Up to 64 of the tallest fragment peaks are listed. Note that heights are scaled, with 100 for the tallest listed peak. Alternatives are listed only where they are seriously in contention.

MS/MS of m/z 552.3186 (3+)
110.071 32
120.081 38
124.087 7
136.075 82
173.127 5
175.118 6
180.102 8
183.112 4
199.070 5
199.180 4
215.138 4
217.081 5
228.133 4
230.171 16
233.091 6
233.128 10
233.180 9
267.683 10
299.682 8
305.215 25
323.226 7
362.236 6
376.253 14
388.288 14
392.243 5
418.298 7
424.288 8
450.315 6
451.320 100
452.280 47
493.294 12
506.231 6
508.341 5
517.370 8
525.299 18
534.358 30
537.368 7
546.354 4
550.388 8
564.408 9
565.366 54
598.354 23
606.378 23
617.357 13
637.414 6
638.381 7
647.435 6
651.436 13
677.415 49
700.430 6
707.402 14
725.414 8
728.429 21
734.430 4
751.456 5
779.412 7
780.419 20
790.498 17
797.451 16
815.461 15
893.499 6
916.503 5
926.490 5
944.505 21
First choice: [TMTpro]-FLYSELM[Oxidation]K[TMTpro]
Reliability: 99%
Modifications: a TMTpro tag on the N-terminus, oxidation on M7 and a TMTpro tag on K8; Chemical formula: C65[13C]14H125N11[15N]4O20S; Matched intensity: 54%; Backbone bonds with an ion: 7 of 7; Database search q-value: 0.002; Protein match: Double-stranded RNA-specific adenosine deaminase (ADAR, P55265); Residues: 922-929
Labelled peaks: y(1)+ (451.320) | y(2)+ (598.354) | y(2)++ (299.682) | b(1)+ (452.280) | b(2)+ (565.366) | b(3)+ (728.429) | b(4)+ (815.461) | b(5)+ (944.505) | y(2)-CH4SO+ (534.358) | y(2)-CH4SO++ (267.683) | b(4)-H2O+ (797.451) | b(5)-H2O+ (926.490) | a(1)+ (424.288) | a(2)+ (537.368) | a(3)+ (700.430) | a(5)+ (916.503) | internal SE-H2O (199.070) | internal SE (217.081) | imm. F (120.081) | imm. Y (136.075) | intact tag (305.215)

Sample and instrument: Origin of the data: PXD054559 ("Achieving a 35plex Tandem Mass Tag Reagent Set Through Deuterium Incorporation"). The sample was obtained from Homo sapiens. Sample conditions: material: cells. Protease for the digest: trypsin. The fragmentation method was HCD.